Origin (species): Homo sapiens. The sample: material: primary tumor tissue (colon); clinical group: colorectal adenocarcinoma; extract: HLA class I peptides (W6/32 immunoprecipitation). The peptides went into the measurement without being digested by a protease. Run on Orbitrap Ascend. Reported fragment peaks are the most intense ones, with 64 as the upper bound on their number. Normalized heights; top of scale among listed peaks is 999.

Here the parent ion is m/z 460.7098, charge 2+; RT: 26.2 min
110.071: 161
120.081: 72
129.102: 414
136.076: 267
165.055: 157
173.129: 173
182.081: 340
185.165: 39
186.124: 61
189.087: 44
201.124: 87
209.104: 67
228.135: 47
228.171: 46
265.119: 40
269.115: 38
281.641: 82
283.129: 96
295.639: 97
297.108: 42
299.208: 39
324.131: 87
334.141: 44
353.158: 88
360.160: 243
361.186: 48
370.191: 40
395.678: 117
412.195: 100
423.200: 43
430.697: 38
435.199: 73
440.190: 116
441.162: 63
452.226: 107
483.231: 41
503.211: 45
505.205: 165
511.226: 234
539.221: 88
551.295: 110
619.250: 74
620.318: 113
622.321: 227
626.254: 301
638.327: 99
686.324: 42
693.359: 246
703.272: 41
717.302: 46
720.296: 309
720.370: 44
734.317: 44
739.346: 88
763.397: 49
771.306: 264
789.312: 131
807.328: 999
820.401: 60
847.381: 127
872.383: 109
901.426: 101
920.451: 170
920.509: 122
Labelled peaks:
ion	m/z
immonium H	110.07
immonium Y	136.08
a2	173.13
y1	182.08
b2	201.12
y2	297.11
int HAD	324.13
int TNH	353.16
int STNH	440.19
y4	505.21
y5	619.25
y6-NH3	703.27
y6	720.30
y7-H2O	789.31
y7	807.33
Peptide: ISTNHADY
Estimated confidence: 99%
Theoretical neutral mass: 919.4036 Da; Error: +1.6 ppm; Explained intensity: 38%; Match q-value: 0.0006; Protein: Sorting nexin-33 (SNX33, Q8WV41); Residues: 63-70; Organism: Homo sapiens